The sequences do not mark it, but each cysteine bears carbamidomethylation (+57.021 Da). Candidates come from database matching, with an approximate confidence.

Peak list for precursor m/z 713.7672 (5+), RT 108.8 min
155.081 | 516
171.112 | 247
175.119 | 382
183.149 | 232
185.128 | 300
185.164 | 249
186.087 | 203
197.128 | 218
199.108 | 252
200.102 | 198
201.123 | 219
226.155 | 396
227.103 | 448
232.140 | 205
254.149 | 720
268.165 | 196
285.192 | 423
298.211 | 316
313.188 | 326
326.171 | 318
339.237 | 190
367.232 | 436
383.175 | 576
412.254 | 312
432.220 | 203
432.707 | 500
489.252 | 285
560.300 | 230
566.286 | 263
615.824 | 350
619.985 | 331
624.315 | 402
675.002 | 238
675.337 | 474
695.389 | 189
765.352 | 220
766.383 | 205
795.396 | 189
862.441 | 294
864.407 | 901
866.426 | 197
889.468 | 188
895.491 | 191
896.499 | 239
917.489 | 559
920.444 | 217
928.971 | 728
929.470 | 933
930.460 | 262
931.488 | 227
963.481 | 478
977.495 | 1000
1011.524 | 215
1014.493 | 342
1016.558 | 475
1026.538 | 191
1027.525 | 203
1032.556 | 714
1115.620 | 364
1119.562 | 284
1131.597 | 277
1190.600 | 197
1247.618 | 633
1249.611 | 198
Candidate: HGHVNYGVIPGVIYTTPEVANVGATEESLKAEGR (prob. 90%)
Modified residues: none | Intensity explained: 44% | Bonds covered: 15 of 33 | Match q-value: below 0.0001 | Protein: Dihydrolipoyl dehydrogenase (lpdA, Q5LXD1) | Position in protein: 335-368 | Taxon: Ruegeria pomeroyi | Residues the ladder does not order: H1-G7, P10-G11, I13-T16, P17-V19, A20-V22, T25-E26, S28-K30, A31-E32
Matched peaks: 977.495 (b9), 929.470 (y18++ M+1), 864.407 (b8), 928.971 (y18++), 254.149 (y7+++), 1247.618 (y12), 383.175 (b7++), 432.707 (b8++), 367.232 (internal GVIP), 624.315 (y12++), 175.119 (y1), 615.824 (b12++), 326.171 (internal PEV), 489.252 (b9++), 1119.562 (y10), 566.286 (b11++), 766.383 (y15++), 232.140 (y2), 432.220 (y4), 1190.600 (y11), 268.165 (internal IPG), 889.468 (y8)

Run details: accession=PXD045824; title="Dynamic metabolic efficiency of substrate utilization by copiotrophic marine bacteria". Species listed for the study: Alteromonas macleodii and Ruegeria pomeroyi DSS-3. Experimental condition: strain: DSS-3; material: cells; medium: acetate. Protease used: trypsin. The instrument in this experiment was Orbitrap Fusion.